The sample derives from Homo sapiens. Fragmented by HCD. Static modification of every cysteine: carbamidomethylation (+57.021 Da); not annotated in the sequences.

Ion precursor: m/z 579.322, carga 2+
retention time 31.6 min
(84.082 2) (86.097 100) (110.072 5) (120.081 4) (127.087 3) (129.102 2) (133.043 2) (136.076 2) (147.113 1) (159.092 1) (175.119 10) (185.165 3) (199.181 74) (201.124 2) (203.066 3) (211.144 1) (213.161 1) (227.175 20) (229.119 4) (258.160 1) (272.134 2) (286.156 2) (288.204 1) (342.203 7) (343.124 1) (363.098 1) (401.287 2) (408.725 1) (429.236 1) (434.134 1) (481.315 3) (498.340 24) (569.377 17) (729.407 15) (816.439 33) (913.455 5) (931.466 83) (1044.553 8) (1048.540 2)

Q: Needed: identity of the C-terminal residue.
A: Arginine, R.

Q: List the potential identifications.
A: LLDSCAPLLR
ID confidence: firm, 99%

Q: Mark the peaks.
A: 86.10 -> Imm-L/I, 931.47 -> y8, 199.18 -> a2, 816.44 -> y7, 498.34 -> y4, 227.18 -> b2, 569.38 -> y5, 729.41 -> y6, 175.12 -> y1, 1044.55 -> y9, 342.20 -> b3, 913.46 -> y8-H2O, 229.12 -> int. LD, 481.32 -> y4-NH3, 203.07 -> int. DS, 201.12 -> int. LD-CO, 401.29 -> y3, 133.04 -> Imm-C(cam), 408.73 -> y7++, 288.20 -> y2, 429.24 -> b4, 363.10 -> int. DSC, 211.14 -> int. PL, 434.13 -> int. DSCA

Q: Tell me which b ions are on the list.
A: b2, b3 and b4.

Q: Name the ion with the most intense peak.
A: The peak at m/z 86.097 is the ion Imm-L/I, which here means the immonium ion of leucine or isoleucine.